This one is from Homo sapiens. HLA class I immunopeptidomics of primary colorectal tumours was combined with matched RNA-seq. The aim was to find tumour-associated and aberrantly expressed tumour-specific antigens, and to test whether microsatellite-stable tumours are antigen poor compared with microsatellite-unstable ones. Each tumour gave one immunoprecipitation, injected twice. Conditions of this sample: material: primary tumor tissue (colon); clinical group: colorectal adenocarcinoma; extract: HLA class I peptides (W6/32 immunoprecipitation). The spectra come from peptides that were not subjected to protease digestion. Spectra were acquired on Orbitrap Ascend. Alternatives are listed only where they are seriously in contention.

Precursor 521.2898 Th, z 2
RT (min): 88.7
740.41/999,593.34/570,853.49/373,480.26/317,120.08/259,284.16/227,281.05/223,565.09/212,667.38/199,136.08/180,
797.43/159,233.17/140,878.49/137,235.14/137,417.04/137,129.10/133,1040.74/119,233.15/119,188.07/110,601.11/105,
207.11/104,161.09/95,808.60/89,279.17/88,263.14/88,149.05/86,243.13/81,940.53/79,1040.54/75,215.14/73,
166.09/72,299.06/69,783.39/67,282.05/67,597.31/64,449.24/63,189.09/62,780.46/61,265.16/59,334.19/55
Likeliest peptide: TSLFIARSF (secure, 99%)
PTMs: none
Formula: C49H76N12O13
Mass error: -0.4 ppm
Explained intensity: 49%
Cleavages seen: 6 of 8
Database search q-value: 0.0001
Protein: Cytoskeleton-associated protein 5 (CKAP5, Q14008)
Observed mass: 1040.565 Da
Order taken from the database: A6-S8
Peak assignments: 120.08 immonium F | 161.09 a(2) | 166.09 y(1) | 189.09 b(2) | 284.16 b(3)-H2O | 449.24 b(4) | 480.26 y(4) | 593.34 y(5) | 740.41 y(6) | 853.49 y(7) | 940.53 y(8)